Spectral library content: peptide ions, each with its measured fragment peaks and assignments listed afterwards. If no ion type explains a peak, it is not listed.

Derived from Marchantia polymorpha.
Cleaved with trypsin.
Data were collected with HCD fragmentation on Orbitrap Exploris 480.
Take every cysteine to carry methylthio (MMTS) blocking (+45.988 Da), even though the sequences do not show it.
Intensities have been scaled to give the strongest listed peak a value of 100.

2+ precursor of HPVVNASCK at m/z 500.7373
129.102 | 47 y1-H2O+
130.086 | 34 y1-NH3+
147.113 | 44 y1+
169.133 | 51 internal-PV-CO
197.128 | 35 internal-PV
235.119 | 51 b2+
285.154 | 7 internal-VNA
296.109 | 30 y2+
296.196 | 15 internal-PVV
316.176 | 28 b3-H2O+
334.186 | 6 b3+
383.141 | 22 y3+
410.239 | 11 internal-PVVN
432.209 | 26 y8++
433.254 | 7 b4+
454.178 | 19 y4+
481.276 | 19 internal-PVVNA
491.732 | 47 prec-H2O++
529.288 | 7 b5-H2O+
547.298 | 12 b5+
568.221 | 34 y5+
568.306 | 8 internal-PVVNAS
600.323 | 13 b6-H2O+
618.334 | 13 b6+
667.289 | 65 y6+
687.356 | 25 b7-H2O+
705.367 | 9 b7+
766.357 | 41 y7+
836.349 | 8 b8-H2O+
854.366 | 7 b8+
863.410 | 100 y8+
P(correct): 0.99

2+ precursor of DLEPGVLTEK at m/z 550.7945
129.102 | 12 y1-H2O+
130.086 | 2 y1-NH3+
147.113 | 7 y1+
155.081 | 6 internal-PG
201.123 | 100 a2+
229.118 | 35 b2+
254.149 | 10 internal-PGV
258.144 | 3 y2-H2O+
358.160 | 3 b3+
367.233 | 6 internal-PGVL
372.218 | 12 y7++
377.203 | 13 y3+
472.278 | 3 y4-H2O+
490.286 | 12 y4+
589.355 | 4 y5+
597.323 | 4 internal-PGVLTE
646.376 | 13 y6+
725.419 | 4 y7-H2O+
743.428 | 52 y7+
854.461 | 7 y8-H2O+
872.471 | 5 y8+
P(correct): 0.99